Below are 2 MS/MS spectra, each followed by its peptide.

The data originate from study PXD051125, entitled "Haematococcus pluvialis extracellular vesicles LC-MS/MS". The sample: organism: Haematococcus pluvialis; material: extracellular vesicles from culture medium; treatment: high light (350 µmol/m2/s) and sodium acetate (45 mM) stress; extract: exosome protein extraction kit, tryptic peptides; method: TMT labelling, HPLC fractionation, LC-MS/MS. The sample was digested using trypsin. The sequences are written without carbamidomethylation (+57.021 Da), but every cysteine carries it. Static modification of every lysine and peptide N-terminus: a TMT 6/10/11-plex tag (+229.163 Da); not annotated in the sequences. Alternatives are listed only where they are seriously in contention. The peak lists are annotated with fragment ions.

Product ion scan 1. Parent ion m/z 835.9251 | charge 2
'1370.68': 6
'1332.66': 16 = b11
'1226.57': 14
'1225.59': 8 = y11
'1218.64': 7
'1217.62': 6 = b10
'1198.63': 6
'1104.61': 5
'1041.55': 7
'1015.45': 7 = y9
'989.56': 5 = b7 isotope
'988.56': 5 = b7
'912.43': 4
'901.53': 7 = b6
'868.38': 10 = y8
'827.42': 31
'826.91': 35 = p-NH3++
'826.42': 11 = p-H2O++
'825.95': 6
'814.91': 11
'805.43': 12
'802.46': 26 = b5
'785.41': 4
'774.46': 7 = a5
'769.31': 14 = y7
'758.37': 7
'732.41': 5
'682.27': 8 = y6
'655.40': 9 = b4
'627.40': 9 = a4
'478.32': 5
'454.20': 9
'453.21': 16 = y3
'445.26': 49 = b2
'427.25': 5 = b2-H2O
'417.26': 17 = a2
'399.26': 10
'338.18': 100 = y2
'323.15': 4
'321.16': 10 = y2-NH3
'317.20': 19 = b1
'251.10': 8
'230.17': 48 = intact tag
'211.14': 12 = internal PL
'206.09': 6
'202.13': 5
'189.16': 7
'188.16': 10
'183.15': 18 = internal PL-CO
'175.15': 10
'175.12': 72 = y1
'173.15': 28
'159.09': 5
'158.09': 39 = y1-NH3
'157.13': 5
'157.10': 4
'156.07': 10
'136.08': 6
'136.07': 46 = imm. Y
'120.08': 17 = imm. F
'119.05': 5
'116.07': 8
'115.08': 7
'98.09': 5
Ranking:
  SQPLFVSGGDDYR as its M+1 isotope [very strong]
Calculated mass: 1668.8310 Da

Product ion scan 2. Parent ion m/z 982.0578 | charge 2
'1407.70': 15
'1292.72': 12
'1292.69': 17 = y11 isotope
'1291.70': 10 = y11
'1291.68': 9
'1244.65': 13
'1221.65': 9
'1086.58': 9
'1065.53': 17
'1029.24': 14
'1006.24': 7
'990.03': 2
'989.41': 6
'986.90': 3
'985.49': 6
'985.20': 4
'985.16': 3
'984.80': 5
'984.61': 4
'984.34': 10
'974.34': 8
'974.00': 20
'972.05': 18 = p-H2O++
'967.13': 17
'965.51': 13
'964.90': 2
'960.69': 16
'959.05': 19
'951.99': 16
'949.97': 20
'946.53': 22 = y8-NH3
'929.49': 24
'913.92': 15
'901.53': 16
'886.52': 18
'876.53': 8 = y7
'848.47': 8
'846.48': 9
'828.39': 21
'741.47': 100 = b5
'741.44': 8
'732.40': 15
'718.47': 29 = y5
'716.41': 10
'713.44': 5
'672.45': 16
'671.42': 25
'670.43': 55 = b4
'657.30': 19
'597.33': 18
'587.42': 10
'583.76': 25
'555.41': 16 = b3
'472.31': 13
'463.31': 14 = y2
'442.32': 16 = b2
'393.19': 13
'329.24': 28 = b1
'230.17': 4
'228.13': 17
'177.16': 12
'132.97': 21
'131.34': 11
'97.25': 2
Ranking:
  VLLDAPCSGTGVVSK as its M+2 isotope [very strong]
Calculated mass: 1960.1069 Da